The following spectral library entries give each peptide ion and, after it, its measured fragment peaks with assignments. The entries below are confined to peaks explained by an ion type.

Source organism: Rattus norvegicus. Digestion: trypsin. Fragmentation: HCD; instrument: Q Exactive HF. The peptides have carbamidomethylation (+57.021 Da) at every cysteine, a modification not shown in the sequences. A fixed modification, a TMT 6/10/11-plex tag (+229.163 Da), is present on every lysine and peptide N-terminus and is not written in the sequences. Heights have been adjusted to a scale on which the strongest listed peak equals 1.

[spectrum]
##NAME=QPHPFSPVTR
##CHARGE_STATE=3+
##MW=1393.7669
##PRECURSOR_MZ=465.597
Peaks
101.072; 0.15 (imm Q)
110.072; 0.89 (imm H)
112.087; 0.14 (imm R-NH3)
120.081; 0.35 (imm F)
158.093; 0.23 (y1-NH3)
175.120; 0.82 (y1)
230.171; 1.00 (whole tag)
296.674; 0.11 (b3²⁺)
332.161; 0.09 (int. PFS)
358.229; 0.55 (b1)
402.223; 0.15 (y7²⁺)
455.280; 0.10 (b2)
472.288; 0.28 (y4)
559.321; 0.52 (y5)
560.316; 0.12 (b8²⁺)
592.336; 0.58 (b3)
706.390; 0.30 (y6)
803.443; 0.37 (y7)
Probability: 99%

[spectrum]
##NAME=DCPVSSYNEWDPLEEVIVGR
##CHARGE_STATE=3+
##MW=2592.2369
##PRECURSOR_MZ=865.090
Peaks
136.076; 0.45 (imm Y)
159.092; 0.38 (imm W)
175.120; 0.18 (y1)
183.150; 0.20 (int. PL-CO)
211.144; 0.16 (int. PL)
230.170; 0.69 (whole tag)
232.141; 0.31 (y2)
244.093; 0.16 (int. NE)
331.209; 0.22 (y3)
340.189; 0.13 (int. PLE)
345.198; 0.34 (b1)
444.291; 0.20 (y4)
469.232; 0.15 (int. PLEE)
505.229; 0.19 (b2)
543.362; 0.13 (y5)
672.408; 0.16 (y6)
701.348; 0.38 (b4)
788.383; 0.21 (b5)
801.446; 0.25 (y7)
857.416; 0.14 (b6-H2O)
875.410; 0.22 (b6)
914.536; 0.13 (y8)
1011.586; 1.00 (y9)
1038.474; 0.15 (b7)
1126.612; 0.32 (y10)
1281.568; 0.22 (b9)
1312.700; 0.18 (y11)
1582.669; 0.19 (b11)
Probability: 99%

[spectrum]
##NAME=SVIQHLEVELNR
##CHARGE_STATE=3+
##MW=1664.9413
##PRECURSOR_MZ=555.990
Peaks
101.072; 0.10 (imm Q)
102.055; 0.05 (imm E)
110.072; 1.00 (imm H)
112.087; 0.03 (imm R-NH3)
175.119; 0.10 (y1)
215.140; 0.03 (int. LE-CO)
223.156; 0.04 (int. HL-CO)
230.171; 0.15 (whole tag)
243.134; 0.03 (int. LE)
251.150; 0.05 (int. HL)
272.135; 0.03 (y2-NH3)
397.740; 0.23 (b5²⁺)
402.247; 0.09 (y3)
416.270; 0.17 (b2)
454.282; 0.06 (b6²⁺)
505.274; 0.05 (y8²⁺)
518.802; 0.08 (b7²⁺)
529.355; 0.27 (b3)
531.286; 0.08 (y4)
629.419; 0.05 (a4)
630.350; 0.20 (y5)
632.858; 0.03 (b9²⁺)
657.415; 0.64 (b4)
741.393; 0.05 (y6-H2O)
759.401; 0.46 (y6)
794.475; 0.05 (b5)
872.485; 0.31 (y7)
1009.545; 0.07 (y8)
Probability: 99%

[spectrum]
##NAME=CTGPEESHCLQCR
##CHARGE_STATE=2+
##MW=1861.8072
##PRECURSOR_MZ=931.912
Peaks
175.119; 0.40 (y1)
230.171; 1.00 (whole tag)
390.201; 0.97 (b1)
463.259; 0.26 (a2)
491.254; 0.68 (b2)
548.273; 0.39 (b3)
576.289; 0.27 (y4)
644.281; 0.21 (b9²⁺)
774.378; 0.23 (b5)
903.403; 0.37 (b6)
923.405; 0.81 (p-NH3²⁺)
960.416; 0.46 (y7)
1089.470; 0.43 (y8)
1372.591; 0.64 (y11)
1473.620; 0.35 (y12)
Probability: 99%

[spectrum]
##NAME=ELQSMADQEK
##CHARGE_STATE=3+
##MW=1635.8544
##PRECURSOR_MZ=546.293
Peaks
101.072; 0.05 (imm Q)
102.056; 0.05 (imm E)
104.053; 0.15 (imm M)
230.170; 0.24 (whole tag)
308.188; 0.03 (y3-H2O²⁺)
359.212; 0.06 (b1)
376.276; 0.61 (y1)
472.298; 0.09 (b2)
487.311; 0.10 (y2-H2O)
505.319; 1.00 (y2)
600.359; 0.10 (b3)
616.347; 0.09 (y3-NH3)
633.383; 0.07 (y3)
669.376; 0.11 (b4-H2O)
687.388; 0.24 (b4)
748.402; 0.08 (y4)
818.428; 0.07 (b5)
819.434; 0.08 (y5)
Probability: 99%

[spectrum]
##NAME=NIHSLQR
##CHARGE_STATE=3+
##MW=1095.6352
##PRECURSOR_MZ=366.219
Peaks
101.072; 0.03 (imm Q)
110.072; 1.00 (imm H)
112.087; 0.05 (imm R-NH3)
158.093; 0.04 (y1-NH3)
173.129; 0.04 (int. SL-CO)
175.119; 0.22 (y1)
201.124; 0.02 (int. SL)
225.099; 0.02 (int. HS)
230.171; 0.12 (whole tag)
286.150; 0.06 (y2-NH3)
297.682; 0.05 (b3²⁺)
303.178; 0.06 (y2)
311.677; 0.04 (y5-H2O²⁺)
316.220; 0.03 (a1)
320.681; 0.03 (y5²⁺)
341.200; 0.03 (b4²⁺)
344.213; 0.36 (b1)
360.216; 0.13 (p-H2O³⁺)
416.264; 0.09 (y3)
429.303; 0.20 (a2)
457.298; 0.34 (b2)
503.294; 0.42 (y4)
640.353; 0.05 (y5)
Probability: 99%